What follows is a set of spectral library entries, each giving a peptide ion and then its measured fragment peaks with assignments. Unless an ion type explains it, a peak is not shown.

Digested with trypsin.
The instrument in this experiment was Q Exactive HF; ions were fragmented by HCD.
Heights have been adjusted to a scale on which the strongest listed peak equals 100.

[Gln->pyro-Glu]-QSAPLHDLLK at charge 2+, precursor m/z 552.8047
101.071 13 Imm-Q
110.072 54 Imm-H
129.103 100 y_1-H2O
130.087 82 y_1-NH3
147.113 94 y_1
366.174 22 int(LHD)
367.161 15 b_4
373.281 19 y_3
418.255 51 y_7++
463.231 28 int(PLHD)
479.262 24 int(LHDL)
488.305 16 y_4
576.312 22 int(PLHDL)
617.300 17 b_6
625.365 46 y_5
689.396 12 int(PLHDLL)
732.327 84 b_7
738.457 17 y_6
835.496 22 y_7
845.412 49 b_8
958.488 15 b_9
Estimated probability: 99%

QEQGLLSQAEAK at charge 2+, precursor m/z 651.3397
101.072 61 a_1
102.056 10 Imm-E
129.103 45 y_1-H2O
130.087 20 y_1-NH3
147.113 32 y_1
186.087 18 int(QG)
200.140 8 y_2-H2O
216.098 14 int(SQ)
218.150 51 y_2
230.114 27 a_2
240.098 44 b_2-H2O
241.081 32 b_2-NH3
258.109 32 b_2
287.135 9 int(SQA)
329.183 22 y_3-H2O
347.192 15 y_3
368.155 13 b_3-H2O
369.141 56 b_3-NH3
386.165 8 b_3
416.176 8 int(SQAE)
418.231 34 y_4
425.176 10 b_4-H2O
426.162 100 b_4-NH3
443.191 11 b_4
513.785 12 y_10-H2O++
529.265 16 y_5-NH3
538.264 15 b_5-H2O
539.251 18 b_5-NH3
546.291 17 y_5
633.322 94 y_6
642.334 51 precursor-H2O++
746.406 77 y_7
859.485 13 y_8
866.437 9 b_8-H2O
916.512 48 y_9
1027.551 19 y_10-NH3
1044.571 18 y_10
1066.519 11 b_10-H2O
Estimated probability: 99%

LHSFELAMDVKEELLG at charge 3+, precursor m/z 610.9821
102.055 11 Imm-E
104.053 39 Imm-M
110.072 51 Imm-H
120.081 16 Imm-F
189.124 41 y_2
223.155 19 a_2
225.099 9 int(HS)
234.124 27 b_4-H2O++
240.135 9 int(KE-H2O)
247.075 9 int(MD)
251.150 100 b_2
258.145 8 int(KE)
259.092 11 int(EE)
320.171 10 b_3-H2O
338.182 25 b_3
364.151 7 int(SFE)
372.175 13 int(EEL)
387.186 9 int(KEE)
467.239 8 b_4-H2O
485.253 8 b_4
500.273 31 int(KEEL)
586.296 8 a_5
596.276 10 b_5-H2O
614.291 38 b_5
709.372 11 b_6-H2O
727.379 34 b_6
765.371 8 b_13++
765.875 8 b_13++ isotope
780.416 9 b_7-H2O
798.417 33 b_7
929.463 10 b_8
1044.485 29 b_9
1143.551 19 b_10
Estimated probability: 99%